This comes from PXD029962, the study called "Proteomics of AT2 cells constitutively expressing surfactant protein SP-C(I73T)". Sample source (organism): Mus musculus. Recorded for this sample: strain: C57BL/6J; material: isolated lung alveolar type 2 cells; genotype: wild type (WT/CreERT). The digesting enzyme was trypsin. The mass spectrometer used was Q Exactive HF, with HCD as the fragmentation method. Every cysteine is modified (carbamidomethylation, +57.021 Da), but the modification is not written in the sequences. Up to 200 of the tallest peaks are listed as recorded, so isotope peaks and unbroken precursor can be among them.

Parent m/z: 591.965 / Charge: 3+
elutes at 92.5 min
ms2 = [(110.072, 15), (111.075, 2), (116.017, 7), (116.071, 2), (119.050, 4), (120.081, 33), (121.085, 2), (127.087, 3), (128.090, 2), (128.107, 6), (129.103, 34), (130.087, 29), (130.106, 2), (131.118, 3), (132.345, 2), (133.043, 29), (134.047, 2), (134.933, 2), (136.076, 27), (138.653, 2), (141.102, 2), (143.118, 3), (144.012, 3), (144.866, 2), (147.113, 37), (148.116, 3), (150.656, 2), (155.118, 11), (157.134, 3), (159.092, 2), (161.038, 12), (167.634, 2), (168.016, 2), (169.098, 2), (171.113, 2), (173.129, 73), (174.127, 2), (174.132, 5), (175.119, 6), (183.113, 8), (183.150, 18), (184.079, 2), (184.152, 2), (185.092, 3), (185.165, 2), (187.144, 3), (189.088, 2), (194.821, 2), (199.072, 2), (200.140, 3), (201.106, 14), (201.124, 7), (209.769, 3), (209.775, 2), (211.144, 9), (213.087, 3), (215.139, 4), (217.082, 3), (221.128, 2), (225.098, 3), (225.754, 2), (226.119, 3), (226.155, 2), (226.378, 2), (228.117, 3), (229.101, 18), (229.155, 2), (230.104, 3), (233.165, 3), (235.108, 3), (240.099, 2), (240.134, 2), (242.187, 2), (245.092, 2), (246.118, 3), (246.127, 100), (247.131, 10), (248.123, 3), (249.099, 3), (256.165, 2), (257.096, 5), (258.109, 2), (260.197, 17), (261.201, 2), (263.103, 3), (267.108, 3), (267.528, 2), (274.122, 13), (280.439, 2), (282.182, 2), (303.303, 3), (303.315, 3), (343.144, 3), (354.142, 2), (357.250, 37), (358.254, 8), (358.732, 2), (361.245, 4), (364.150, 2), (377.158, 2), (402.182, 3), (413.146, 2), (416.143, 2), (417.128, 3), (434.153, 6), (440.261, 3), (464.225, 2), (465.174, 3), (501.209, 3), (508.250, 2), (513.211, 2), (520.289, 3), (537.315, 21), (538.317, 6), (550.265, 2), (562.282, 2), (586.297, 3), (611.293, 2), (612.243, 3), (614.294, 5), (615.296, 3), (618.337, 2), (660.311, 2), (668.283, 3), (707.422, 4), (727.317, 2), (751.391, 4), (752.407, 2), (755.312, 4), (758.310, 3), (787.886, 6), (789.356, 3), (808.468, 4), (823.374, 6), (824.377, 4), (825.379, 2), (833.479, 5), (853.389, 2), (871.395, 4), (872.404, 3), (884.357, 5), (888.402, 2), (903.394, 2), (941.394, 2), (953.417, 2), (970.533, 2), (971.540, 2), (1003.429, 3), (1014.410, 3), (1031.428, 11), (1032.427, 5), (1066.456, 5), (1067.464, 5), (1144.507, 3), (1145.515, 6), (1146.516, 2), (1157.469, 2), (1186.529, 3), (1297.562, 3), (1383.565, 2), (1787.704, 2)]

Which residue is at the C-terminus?
K (lysine).

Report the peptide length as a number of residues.
Its length is 14 residues.

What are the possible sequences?
CLCIQEHSEFIPLK 99%

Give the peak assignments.
immonium H 110.072; immonium H+i 111.075; immonium F 120.081; immonium F+i 121.085; y(1)-18 129.103; y(1)-17 130.087; y(1)-18+i 130.106; a(1) 133.043; a(1)+i 134.047; y(1) 147.113; y(1)+i 148.116; y(2)-18 242.187; a(2) 246.127; a(2)+i 247.131; y(2) 260.197; y(2)+i 261.201; b(2) 274.122; internal EHS 354.142; y(3) 357.250; y(3)+i 358.254; internal SEF 364.150; internal CIQ 402.182; b(3)-18 416.143; b(3) 434.153; internal HSEF 501.209; internal IQEH 508.250; y(7) 833.479; b(7) 941.394; y(8) 970.533; y(8)+i 971.540; b(9) 1157.469

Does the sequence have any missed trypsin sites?
Count: 0.